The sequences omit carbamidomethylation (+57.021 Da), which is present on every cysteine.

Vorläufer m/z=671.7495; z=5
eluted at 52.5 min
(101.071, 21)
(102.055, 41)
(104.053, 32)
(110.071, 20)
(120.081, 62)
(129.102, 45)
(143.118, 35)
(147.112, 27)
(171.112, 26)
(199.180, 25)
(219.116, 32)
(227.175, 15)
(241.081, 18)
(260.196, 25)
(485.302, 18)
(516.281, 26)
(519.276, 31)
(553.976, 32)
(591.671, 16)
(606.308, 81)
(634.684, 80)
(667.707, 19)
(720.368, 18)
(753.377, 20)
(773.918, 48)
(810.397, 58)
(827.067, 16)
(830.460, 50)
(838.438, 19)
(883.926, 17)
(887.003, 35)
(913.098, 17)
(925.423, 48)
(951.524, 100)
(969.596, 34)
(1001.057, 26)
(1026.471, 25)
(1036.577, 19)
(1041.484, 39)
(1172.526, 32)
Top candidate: LILKNENVDRHVDLLEVAQETDGFSGSDLK
Estimated confidence: 99%
Runners-up: none close
Elemental formula: C145H236N40O51 | Precursor mass error: +0.2 ppm | Intensity explained: 78% | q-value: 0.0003 | From protein: Outer mitochondrial transmembrane helix translocase (ATAD1, Q8NBU5) | Residues: 271-300 | Observed mass: 3353.711 Da
Fragment assignments: y1 (147.112), y2 (260.196), y5 (519.276), y6 (606.308), y7 (753.377), y8 (810.397), y9 (925.423), y10 (1026.471), b2 (227.175), b13++ (773.918), b13+++ (516.281), b14++ (830.460), b14+++ (553.976), b15++ (887.003), b15+++ (591.671), b16++ (951.524), b16+++ (634.684), b17++ (1001.057), b17+++ (667.707), b18++ (1036.577), y1-H2O (129.102), a2 (199.180), internal VA-CO (143.118), internal VA (171.112), imm. Q (101.071), imm. E (102.055), imm. H (110.071), imm. F (120.081)

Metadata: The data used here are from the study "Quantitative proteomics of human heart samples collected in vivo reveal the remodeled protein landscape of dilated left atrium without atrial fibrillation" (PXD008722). The material is from Homo sapiens. Experimental condition: material: right atrium biopsy; clinical group: mitral valve regurgitation; fraction: 3. Digested with trypsin. The instrument was Q Exactive, and the fragmentation method was HCD.